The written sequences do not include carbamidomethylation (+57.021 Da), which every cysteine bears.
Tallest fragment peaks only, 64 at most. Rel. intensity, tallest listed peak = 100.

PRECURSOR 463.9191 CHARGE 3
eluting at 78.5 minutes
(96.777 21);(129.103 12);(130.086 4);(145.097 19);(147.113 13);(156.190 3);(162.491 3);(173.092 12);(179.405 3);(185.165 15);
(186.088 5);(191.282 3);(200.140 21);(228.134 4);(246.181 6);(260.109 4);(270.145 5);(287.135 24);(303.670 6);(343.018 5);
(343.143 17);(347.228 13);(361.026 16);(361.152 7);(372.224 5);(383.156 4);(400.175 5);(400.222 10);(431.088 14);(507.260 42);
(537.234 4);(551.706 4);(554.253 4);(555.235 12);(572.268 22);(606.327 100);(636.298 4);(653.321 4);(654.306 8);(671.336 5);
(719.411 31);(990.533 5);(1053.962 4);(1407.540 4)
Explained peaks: 147.113 y1, 246.181 y2, 347.228 y3, 507.260 y4, 606.327 y5, 303.670 y5^2, 719.411 y6, 990.533 y9, 173.092 b2, 287.135 b3, 400.222 b4, 572.268 b6, 671.336 b7, 129.103 y1-H2O, 130.086 y1-NH3, 554.253 b6-H2O, 555.235 b6-NH3, 653.321 b7-H2O, 654.306 b7-NH3, 145.097 a2, 372.224 a4, 186.088 int. AN, 200.140 int. NI-CO, 228.134 int. NI, 260.109 int. VC, 343.143 int. VCT-H2O, 361.152 int. VCT
Suggested sequence: TANIGDVIVCTVK - 0.99
Modifications: only the fixed ones
Formula: C59H104N16O20S
Share of listed intensity explained: 78%
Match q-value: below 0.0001
Species: Bacillus subtilis

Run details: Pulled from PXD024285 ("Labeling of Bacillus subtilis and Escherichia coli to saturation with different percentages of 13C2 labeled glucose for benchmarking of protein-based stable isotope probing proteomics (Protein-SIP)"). Organisms in this study: Escherichia coli and Bacillus subtilis subsp. subtilis 6051-HGW. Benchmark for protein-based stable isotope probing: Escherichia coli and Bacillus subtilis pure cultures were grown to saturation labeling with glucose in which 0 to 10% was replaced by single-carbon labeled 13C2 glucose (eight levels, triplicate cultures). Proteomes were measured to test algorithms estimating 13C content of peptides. Experimental condition: strain: ATCC 6051; material: cells; medium: Bacillus minimal medium with glucose; treatment: glucose-2-13C labeling; dose: 0% 13C2 glucose (natural abundance). The protease here was trypsin. The mass spectrometer used was Q Exactive Plus, with HCD as the fragmentation method.